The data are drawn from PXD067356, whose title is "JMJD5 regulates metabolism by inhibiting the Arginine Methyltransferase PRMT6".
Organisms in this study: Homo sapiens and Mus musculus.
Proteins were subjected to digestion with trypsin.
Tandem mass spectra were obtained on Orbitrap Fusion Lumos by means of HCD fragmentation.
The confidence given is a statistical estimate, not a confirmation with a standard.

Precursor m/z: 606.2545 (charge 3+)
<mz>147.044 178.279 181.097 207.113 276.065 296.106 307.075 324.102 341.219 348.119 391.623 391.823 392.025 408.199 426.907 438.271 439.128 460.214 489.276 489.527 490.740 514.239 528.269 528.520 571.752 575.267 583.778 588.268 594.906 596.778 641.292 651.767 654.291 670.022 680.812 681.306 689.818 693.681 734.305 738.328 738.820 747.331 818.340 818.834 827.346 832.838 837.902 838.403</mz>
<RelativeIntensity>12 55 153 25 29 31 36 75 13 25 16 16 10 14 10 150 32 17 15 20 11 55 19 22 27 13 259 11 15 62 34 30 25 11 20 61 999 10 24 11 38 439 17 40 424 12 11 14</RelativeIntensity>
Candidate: YC(+57.02)DPDSYHRRDFW
Certainty: 90%
Chemical formula: C81H105N23O24S; Precursor error: -0.4 ppm; Measured neutral mass: 1815.742 Da
Peak assignments: [(689.82, "y10^2"), (747.33, "y11^2"), (827.35, "y12^2"), (583.78, "y8^2"), (324.10, "b2"), (681.31, "y10-NH3^2"), (818.83, "y12-NH3^2"), (738.82, "y11-NH3^2"), (641.29, "y9^2"), (439.13, "b3"), (296.11, "a2"), (276.07, "internal C(+57.02)D"), (680.81, "y10-H2O^2"), (818.34, "y12-H2O^2"), (460.21, "y10^3"), (575.27, "y8-NH3^2"), (738.33, "y11-H2O^2")]